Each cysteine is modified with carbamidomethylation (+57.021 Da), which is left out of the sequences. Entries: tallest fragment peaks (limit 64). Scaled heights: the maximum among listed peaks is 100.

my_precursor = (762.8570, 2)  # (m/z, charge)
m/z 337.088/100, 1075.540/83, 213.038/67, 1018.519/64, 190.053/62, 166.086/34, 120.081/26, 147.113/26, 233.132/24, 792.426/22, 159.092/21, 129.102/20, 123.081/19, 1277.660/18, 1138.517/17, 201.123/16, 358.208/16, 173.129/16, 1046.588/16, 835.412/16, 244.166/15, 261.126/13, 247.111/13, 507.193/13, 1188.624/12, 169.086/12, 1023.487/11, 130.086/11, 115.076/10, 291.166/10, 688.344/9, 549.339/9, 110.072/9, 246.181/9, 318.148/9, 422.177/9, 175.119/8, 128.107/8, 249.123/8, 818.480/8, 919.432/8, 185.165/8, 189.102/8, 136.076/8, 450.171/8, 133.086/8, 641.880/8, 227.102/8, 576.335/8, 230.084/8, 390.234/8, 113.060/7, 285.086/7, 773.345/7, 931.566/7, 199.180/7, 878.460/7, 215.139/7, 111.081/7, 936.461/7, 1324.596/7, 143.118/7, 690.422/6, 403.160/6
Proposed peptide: (+42.01)-M(+15.99)M(+15.99)LGPEGGEGFVVK
ID confidence: 99%
Other possibilities: n/a
Calculated monoisotopic mass: 1523.7000 Da | Precursor mass error: -0.4 ppm | Bonds covered: 8 of 13 | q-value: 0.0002 | Protein: Heterogeneous nuclear ribonucleoprotein F (HNRNPF, P52597) | Residues: 1-14 | Species: Homo sapiens | Precursor neutral mass: 1523.699 Da
Labelled peaks:
b2 337.088
y11 1075.540
y10 1018.519
b1 190.053
imm F 120.081
y1 147.113
internal M(+15.99)L-28 233.132
y8 792.426
y1-18 129.102
internal M(+15.99)L 261.126
b4 507.193
y12 1188.624
y1-17 130.086
y5 549.339
y2 246.181
internal M(+15.99)LG 318.148
a3 422.177
b3 450.171
internal PE 227.102

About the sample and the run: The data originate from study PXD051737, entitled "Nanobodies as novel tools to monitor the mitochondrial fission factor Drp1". This one is from Homo sapiens. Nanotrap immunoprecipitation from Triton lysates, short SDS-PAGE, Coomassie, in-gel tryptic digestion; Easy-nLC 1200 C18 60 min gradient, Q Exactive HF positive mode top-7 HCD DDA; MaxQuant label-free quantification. The sample: strain: U2OS; material: cell lysate pull-down (bound fraction); extract: nanotrap immunoprecipitation. The digestion used trypsin. Instrument of acquisition: Q Exactive HF. Fragment m/z values are singly charged equivalents where a charge could be assigned, and as recorded otherwise.